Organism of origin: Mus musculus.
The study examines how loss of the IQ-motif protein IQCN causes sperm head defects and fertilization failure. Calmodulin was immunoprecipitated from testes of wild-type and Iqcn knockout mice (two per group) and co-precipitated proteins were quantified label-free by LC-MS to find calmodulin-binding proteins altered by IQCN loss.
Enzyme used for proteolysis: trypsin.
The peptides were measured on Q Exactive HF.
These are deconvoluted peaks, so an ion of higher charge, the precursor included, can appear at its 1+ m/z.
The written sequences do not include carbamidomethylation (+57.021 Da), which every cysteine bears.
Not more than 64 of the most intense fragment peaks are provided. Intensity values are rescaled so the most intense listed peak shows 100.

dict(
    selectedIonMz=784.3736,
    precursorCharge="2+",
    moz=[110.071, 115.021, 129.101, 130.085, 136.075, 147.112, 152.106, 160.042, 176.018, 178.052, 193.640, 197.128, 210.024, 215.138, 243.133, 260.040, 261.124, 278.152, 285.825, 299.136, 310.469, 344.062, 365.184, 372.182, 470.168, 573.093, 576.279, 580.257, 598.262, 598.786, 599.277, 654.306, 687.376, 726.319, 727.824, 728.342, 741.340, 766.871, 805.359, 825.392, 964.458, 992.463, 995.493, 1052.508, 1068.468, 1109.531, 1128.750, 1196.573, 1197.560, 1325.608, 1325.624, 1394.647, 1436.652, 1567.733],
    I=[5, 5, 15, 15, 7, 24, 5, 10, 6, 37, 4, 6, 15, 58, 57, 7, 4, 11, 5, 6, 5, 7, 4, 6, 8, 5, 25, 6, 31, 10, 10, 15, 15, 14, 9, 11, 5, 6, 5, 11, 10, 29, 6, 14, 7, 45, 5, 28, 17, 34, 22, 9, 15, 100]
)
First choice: no confident match
Measured neutral mass: 1566.733 Da